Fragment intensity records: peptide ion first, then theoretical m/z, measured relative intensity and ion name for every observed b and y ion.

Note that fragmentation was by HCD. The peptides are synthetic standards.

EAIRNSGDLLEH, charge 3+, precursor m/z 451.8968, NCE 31
m=156.077 h=100 [y1]
m=199.605 h=3 [y3^2]
m=201.087 h=1 [b2]
m=256.147 h=5 [y4^2]
m=285.119 h=34 [y2]
m=398.203 h=43 [y3]
m=511.287 h=21 [y4]
m=520.760 h=10 [y9^2]
m=577.302 h=10 [y10^2]
m=584.315 h=1 [b5]
m=612.820 h=5 [y11^2]
m=626.314 h=14 [y5]
m=683.336 h=11 [y6]
m=770.368 h=1 [y7]
m=843.396 h=6 [b8]
m=1069.564 h=1 [b10]

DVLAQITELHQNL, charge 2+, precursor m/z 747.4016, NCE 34
m=132.102 h=4 [y1]
m=215.103 h=100 [b2]
m=246.145 h=2 [y2]
m=328.187 h=75 [b3]
m=374.203 h=9 [y3]
m=399.224 h=26 [b4]
m=511.262 h=50 [y4]
m=527.282 h=10 [b5]
m=624.346 h=19 [y5]
m=640.354 h=4 [y11^2]
m=640.366 h=4 [b6]
m=681.854 h=3 [b12^2]
m=689.888 h=4 [y12^2]
m=753.389 h=9 [y6]
m=854.437 h=32 [y7]
m=967.521 h=26 [y8]
m=1095.579 h=9 [y9]
m=1166.616 h=18 [y10]
m=1279.700 h=2 [y11]

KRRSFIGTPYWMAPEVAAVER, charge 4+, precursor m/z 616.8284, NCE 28
m=175.119 h=24 [y1]
m=304.162 h=5 [y2]
m=403.230 h=11 [y3]
m=435.738 h=95 [y8^2]
m=464.923 h=9 [b11^3]
m=471.256 h=10 [y9^2]
m=474.267 h=20 [y4]
m=532.282 h=9 [b13^3]
m=545.304 h=38 [y5]
m=603.841 h=69 [b10^2]
m=644.373 h=32 [y6]
m=696.880 h=100 [b11^2]
m=762.401 h=76 [b12^2]
m=773.415 h=24 [y7]
m=779.404 h=12 [y20^3]
m=797.919 h=94 [b13^2]
m=870.468 h=89 [y8]
m=910.967 h=18 [b15^2]
m=941.505 h=14 [y9]

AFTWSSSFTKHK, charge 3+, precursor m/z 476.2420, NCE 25
m=142.589 h=1 [y2^2]
m=147.113 h=13 [y1]
m=219.113 h=22 [b2]
m=284.172 h=9 [y2]
m=320.160 h=5 [b3]
m=374.211 h=1 [y6^2]
m=412.267 h=1 [y3]
m=417.727 h=3 [y7^2]
m=461.243 h=16 [y8^2]
m=513.314 h=3 [y4]
m=554.283 h=27 [y9^2]
m=604.807 h=100 [y10^2]
m=640.807 h=14 [b11^2]
m=660.383 h=2 [y5]
m=678.341 h=10 [y11^2]
m=747.415 h=3 [y6]
m=834.447 h=4 [y7]
m=921.479 h=15 [y8]
m=1107.558 h=1 [y9]

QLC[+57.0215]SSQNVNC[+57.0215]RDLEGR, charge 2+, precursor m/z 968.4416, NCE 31
m=175.119 h=10 [y1]
m=232.140 h=100 [y2]
m=361.183 h=5 [y3]
m=474.267 h=95 [y4]
m=589.294 h=8 [y5]
m=767.855 h=17 [y13^2]
m=847.870 h=9 [y14^2]
m=852.875 h=6 [b14^2]
m=904.412 h=9 [y15^2]
m=905.426 h=7 [y7]
m=1462.616 h=51 [b12]
m=1704.743 h=23 [b14]

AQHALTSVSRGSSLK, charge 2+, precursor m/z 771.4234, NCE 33
m=147.113 h=8 [y1]
m=200.103 h=10 [b2]
m=337.162 h=56 [b3]
m=408.199 h=51 [b4]
m=521.283 h=23 [b5]
m=622.331 h=9 [b6]
m=671.875 h=100 [y13^2]
m=734.416 h=10 [y7]
m=735.905 h=8 [y14^2]
m=920.516 h=23 [y9]
m=1021.564 h=69 [y10]
m=1134.648 h=71 [y11]
m=1205.685 h=61 [y12]
m=1342.744 h=14 [y13]

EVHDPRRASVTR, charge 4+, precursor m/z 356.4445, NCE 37
m=175.119 h=15 [y1]
m=188.121 h=1 [y3^2]
m=267.156 h=1 [y5^2]
m=276.167 h=20 [y2]
m=282.507 h=3 [y7^3]
m=314.858 h=100 [y8^3]
m=321.170 h=1 [b8^3]
m=345.206 h=6 [y6^2]
m=366.177 h=7 [b3]
m=375.235 h=11 [y3]
m=398.887 h=1 [y10^3]
m=423.257 h=1 [y7^2]
m=462.267 h=11 [y4]
m=471.783 h=3 [y8^2]
m=481.204 h=5 [b4]
m=533.304 h=12 [y5]
m=689.405 h=1 [y6]

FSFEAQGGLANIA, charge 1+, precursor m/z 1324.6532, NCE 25
m=235.108 h=2 [b2]
m=317.182 h=2 [y3]
m=501.303 h=2 [y5]
m=511.219 h=9 [b4]
m=582.256 h=8 [b5]
m=615.346 h=10 [y7]
m=710.314 h=20 [b6]
m=743.405 h=16 [y8]
m=767.336 h=14 [b7]
m=814.442 h=8 [y9]
m=824.357 h=19 [b8]
m=937.441 h=42 [b9]
m=1008.479 h=44 [b10]
m=1090.553 h=4 [y11]
m=1122.521 h=39 [b11]
m=1235.605 h=100 [b12]

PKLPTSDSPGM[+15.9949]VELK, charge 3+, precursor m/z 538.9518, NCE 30
m=147.113 h=21 [y1]
m=226.155 h=20 [b2]
m=260.197 h=17 [y2]
m=339.239 h=14 [b3]
m=370.203 h=22 [b7^2]
m=389.239 h=3 [y3]
m=395.212 h=100 [y7^2]
m=413.719 h=14 [b8^2]
m=438.728 h=17 [y8^2]
m=462.245 h=4 [b9^2]
m=488.308 h=6 [y4]
m=564.274 h=4 [b11^2]
m=613.808 h=4 [b12^2]
m=635.343 h=7 [y5]
m=638.808 h=5 [y12^2]
m=678.329 h=6 [b13^2]
m=692.365 h=34 [y6]
m=695.350 h=13 [y13^2]
m=739.398 h=12 [b7]
m=759.398 h=5 [y14^2]
m=789.417 h=66 [y7]
m=826.430 h=19 [b8]
m=876.450 h=12 [y8]
m=991.477 h=3 [y9]
m=1078.509 h=3 [y10]

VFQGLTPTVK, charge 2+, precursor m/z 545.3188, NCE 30
m=147.113 h=7 [y1]
m=246.181 h=4 [y2]
m=247.144 h=25 [b2]
m=273.168 h=1 [y5^2]
m=347.229 h=2 [y3]
m=375.203 h=7 [b3]
m=422.250 h=6 [y8^2]
m=432.224 h=3 [b4]
m=444.282 h=58 [y4]
m=495.785 h=6 [y9^2]
m=545.329 h=28 [y5]
m=658.413 h=9 [y6]
m=715.435 h=100 [y7]
m=843.493 h=51 [y8]
m=990.562 h=10 [y9]